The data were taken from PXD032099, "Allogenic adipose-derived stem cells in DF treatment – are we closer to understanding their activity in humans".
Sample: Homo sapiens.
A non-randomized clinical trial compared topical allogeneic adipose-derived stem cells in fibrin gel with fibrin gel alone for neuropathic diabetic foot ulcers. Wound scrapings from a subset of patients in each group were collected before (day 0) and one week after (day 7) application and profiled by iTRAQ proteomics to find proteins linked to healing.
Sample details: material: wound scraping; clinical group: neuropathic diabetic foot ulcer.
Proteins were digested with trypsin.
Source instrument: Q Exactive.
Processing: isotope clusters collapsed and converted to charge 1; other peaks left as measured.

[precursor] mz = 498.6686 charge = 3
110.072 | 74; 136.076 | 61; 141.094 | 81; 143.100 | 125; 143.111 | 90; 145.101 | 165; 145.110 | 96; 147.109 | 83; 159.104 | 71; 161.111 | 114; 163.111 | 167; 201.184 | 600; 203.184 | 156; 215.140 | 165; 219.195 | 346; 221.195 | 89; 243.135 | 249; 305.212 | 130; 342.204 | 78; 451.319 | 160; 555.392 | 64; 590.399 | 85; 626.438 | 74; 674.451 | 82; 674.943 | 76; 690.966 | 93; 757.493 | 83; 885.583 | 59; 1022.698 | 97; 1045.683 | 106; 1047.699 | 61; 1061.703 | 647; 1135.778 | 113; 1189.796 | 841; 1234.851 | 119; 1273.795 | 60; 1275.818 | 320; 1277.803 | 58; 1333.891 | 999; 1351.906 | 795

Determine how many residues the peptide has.
It has 7 residues.

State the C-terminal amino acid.
Lysine, written K.

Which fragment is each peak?
y1 +K(+304.21) = 451.32 | y5++ = 626.44 | y6++ +E = 690.97 | b2 +IE = 243.14 | b3 +V = 342.20 | y2-NH3 = 590.40 | y3-NH3 = 1022.70 | y4-NH3 = 1135.78 | y5-NH3 = 1234.85 | a2 = 215.14 | tag ion = 305.21

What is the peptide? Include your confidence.
  IEVLK(+304.21)RK(+304.21) (95%)

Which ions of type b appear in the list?
b2 and b3.

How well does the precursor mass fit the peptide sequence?
The error is -5.0 ppm relative to the theoretical m/z of 498.6711.

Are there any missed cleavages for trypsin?
2 left uncut: after K5 and R6.

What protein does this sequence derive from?
Fibrinogen alpha chain (FGA, P02671), residues 138 to 144.